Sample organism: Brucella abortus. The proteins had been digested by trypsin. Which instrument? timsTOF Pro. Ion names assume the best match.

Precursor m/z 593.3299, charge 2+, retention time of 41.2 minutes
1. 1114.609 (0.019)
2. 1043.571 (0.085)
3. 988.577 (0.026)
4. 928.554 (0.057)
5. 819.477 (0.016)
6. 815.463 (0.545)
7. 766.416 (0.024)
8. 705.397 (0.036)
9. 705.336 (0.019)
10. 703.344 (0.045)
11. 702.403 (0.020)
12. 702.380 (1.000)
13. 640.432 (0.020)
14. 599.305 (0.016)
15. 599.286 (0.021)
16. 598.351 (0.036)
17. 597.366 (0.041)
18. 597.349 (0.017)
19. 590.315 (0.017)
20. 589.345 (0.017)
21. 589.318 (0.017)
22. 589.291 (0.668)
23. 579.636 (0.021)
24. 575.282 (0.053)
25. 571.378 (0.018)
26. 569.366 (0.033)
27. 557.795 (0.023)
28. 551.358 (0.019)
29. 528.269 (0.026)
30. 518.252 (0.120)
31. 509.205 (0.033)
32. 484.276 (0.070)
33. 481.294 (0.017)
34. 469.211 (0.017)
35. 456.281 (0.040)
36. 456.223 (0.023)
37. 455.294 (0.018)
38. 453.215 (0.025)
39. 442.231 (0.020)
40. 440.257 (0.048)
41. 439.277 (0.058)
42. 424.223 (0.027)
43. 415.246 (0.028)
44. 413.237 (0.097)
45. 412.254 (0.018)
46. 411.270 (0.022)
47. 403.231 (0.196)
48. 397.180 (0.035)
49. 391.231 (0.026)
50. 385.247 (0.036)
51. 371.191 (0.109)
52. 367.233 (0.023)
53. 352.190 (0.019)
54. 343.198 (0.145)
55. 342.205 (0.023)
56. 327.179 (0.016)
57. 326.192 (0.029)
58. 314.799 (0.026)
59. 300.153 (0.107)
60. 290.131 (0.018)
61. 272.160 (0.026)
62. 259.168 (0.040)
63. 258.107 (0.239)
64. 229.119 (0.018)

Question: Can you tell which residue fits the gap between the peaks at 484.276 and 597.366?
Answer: Delta = 113.090; match: leucine or isoleucine (L/I) (residue mass 113.084).

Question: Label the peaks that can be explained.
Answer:
| m/z | ion |
|---|---|
| 702.380 | y6 |
| 589.291 | y5 |
| 815.463 | y7 |
| 258.107 | b3 |
| 403.231 | y3 |
| 343.198 | a4 |
| 518.252 | y4 |
| 371.191 | b4 |
| 300.153 | internal-ADL |
| 413.237 | internal-ADLL |
| 1043.571 | y9 |
| 484.276 | b5 |
| 928.554 | y8 |
| 597.366 | b6 |
| 456.281 | a5 |
| 569.366 | a6 |
| 1114.609 | y10 |
| 229.119 | internal-DL |

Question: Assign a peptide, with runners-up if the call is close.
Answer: AADLLLADLDR
Certainty: confident

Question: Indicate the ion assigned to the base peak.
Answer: At m/z 702.380 the ion is y6, which denotes the last 6 residues (LADLDR), charge 1+.